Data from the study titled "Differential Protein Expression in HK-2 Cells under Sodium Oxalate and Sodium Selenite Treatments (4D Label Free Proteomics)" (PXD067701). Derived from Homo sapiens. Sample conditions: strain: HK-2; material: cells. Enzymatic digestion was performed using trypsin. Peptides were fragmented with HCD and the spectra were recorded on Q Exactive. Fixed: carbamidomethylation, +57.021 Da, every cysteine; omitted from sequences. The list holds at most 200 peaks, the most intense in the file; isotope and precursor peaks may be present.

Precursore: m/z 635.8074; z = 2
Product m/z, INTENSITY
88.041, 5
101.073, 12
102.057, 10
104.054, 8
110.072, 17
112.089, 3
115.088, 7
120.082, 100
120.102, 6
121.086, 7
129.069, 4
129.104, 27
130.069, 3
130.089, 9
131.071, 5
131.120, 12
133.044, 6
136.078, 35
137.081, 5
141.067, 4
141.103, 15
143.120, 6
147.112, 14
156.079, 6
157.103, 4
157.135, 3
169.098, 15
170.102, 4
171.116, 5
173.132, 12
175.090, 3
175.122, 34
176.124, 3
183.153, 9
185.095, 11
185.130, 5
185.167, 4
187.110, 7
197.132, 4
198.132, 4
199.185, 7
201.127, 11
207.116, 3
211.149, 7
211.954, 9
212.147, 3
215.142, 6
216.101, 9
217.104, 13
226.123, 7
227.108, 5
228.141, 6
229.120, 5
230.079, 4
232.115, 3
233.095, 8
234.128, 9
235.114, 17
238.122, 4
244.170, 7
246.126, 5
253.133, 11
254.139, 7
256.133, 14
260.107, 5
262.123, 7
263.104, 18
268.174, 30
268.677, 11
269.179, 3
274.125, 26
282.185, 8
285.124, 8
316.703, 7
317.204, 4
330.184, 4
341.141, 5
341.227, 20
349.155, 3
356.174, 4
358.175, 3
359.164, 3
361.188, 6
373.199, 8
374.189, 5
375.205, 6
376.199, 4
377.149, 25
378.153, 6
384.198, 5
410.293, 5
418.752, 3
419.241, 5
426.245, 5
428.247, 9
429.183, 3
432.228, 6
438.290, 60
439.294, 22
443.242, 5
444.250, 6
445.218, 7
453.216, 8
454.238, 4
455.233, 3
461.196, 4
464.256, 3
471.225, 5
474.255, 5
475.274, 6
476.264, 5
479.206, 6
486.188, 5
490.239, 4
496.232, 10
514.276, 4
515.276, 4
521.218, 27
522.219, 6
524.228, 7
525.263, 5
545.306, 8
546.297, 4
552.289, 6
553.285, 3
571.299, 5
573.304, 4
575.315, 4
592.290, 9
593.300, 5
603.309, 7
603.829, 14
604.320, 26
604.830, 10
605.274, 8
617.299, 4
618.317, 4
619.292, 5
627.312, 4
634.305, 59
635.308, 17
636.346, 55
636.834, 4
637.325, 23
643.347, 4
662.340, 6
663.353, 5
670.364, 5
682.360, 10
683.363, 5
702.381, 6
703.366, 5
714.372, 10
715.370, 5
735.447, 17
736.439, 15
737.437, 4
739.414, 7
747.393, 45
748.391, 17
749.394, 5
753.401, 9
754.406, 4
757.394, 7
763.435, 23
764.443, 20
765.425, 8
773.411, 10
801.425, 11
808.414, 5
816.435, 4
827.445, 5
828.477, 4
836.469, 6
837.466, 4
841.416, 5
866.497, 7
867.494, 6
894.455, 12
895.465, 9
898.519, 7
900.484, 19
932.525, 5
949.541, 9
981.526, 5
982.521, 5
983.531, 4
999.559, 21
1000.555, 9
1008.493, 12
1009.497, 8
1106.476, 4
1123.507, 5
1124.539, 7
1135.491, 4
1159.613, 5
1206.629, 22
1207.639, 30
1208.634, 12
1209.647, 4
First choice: FDNFIICADR
How sure: very high
Also possible: none close
Mods: only the fixed ones; Molecular formula: C56H83N15O17S; Calculated monoisotopic mass: 1269.5812 Da; Precursor error: +15.0 ppm; Bond coverage: 7 of 9; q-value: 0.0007; Measured neutral mass: 1269.600 Da
Assignments:
ion	m/z
Imm-D	88.04
Imm-R-NH3	112.09
Imm-F	120.08
Imm-F M+1	121.09
Imm-C(cam)	133.04
y1	175.12
y1 M+1	176.12
a2	235.11
b2	263.10
a3	349.16
y3	361.19
int NFI	375.21
b3	377.15
b3 M+1	378.15
y8-NH3++	496.23
y4	521.22
y4 M+1	522.22
b4	524.23
b5-H2O	619.29
y6	747.39
y6 M+1	748.39
y6 M+2	749.39
y7	894.46
y7 M+1	895.47
y8	1008.49
y8 M+1	1009.50
y9	1123.51